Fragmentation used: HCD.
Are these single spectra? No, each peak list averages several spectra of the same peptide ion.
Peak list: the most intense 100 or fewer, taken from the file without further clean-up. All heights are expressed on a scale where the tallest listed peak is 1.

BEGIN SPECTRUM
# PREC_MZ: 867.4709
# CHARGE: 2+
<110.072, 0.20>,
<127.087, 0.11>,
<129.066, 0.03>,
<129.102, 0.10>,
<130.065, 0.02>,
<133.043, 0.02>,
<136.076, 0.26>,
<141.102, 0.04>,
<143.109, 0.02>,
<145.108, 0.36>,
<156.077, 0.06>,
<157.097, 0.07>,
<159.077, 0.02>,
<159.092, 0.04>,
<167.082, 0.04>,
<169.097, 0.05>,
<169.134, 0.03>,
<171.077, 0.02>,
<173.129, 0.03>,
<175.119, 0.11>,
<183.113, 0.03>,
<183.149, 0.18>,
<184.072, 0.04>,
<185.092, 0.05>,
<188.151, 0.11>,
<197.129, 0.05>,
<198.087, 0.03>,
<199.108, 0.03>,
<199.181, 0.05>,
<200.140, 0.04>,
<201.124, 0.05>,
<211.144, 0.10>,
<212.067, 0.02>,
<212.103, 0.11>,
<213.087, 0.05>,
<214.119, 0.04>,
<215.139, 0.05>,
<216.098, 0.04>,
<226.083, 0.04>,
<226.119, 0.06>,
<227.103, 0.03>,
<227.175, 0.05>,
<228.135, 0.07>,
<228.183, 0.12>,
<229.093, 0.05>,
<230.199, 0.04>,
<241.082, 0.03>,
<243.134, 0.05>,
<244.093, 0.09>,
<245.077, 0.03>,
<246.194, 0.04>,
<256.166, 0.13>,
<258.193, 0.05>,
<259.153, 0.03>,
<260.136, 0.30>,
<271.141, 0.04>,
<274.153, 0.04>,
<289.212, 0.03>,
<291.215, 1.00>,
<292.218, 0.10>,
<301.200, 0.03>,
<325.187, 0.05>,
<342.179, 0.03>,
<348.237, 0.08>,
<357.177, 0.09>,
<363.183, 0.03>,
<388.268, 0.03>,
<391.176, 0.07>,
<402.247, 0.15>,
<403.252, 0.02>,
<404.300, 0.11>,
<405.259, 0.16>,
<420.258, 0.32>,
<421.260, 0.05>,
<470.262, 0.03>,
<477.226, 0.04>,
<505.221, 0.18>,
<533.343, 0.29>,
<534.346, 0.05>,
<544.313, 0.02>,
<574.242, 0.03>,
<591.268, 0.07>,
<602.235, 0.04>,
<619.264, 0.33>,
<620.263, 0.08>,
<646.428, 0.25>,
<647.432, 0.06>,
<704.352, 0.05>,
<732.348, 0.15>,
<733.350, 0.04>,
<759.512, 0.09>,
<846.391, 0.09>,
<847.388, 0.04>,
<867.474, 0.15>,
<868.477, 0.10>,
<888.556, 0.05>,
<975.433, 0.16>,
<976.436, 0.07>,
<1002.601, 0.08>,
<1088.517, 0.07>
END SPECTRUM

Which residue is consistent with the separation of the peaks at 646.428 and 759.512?
Gap: 113.084 | Match: leucine or isoleucine (L/I) | Residue mass: 113.084

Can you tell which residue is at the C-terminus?
That is lysine (K).

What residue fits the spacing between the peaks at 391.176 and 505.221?
The difference is 114.045, which corresponds to asparagine (N), residue mass 114.043.

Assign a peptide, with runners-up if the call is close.
[iTRAQ4plex]-DMNNLNEILLEK[iTRAQ4plex]
Conf.: 99%
Other possibilities: none found

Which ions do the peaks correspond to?
291.215 [y1]; 145.108 [cleaved tag]; 619.264 [b4]; 420.258 [y2]; 260.136 [b1]; 533.343 [y3]; 646.428 [y4]; 505.221 [b3]; 975.433 [b7]; 732.348 [b5]; 867.474 [p²⁺]; 402.247 [y2-H2O]; 292.218 [y1 iso1]; 759.512 [y5]; 846.391 [b6]; 244.093 [NE internal]; 357.177 [LNE internal]; 1002.601 [y7]; 620.263 [b4 iso1]; 1088.517 [b8]; 228.135 [NL internal]; 976.436 [b7 iso1]; 591.268 [a4]; 391.176 [b2]; 647.432 [y4 iso1]; 704.352 [a5]; 888.556 [y6]; 243.134 [EI internal]; 534.346 [y3 iso1]; 215.139 [EI-CO internal]; 199.181 [IL-CO internal]; 229.093 [NN internal]; 227.175 [IL internal]; 421.260 [y2 iso1]; 847.388 [b6 iso1]; 733.350 [b5 iso1]; 477.226 [a3]; 200.140 [NL-CO internal]; 602.235 [b4-NH3]; 216.098 [NE-CO internal]; 226.083 [NE-H2O internal]; 363.183 [a2]; 470.262 [LNEI internal]; 342.179 [NNL internal]; 403.252 [y2-H2O iso1]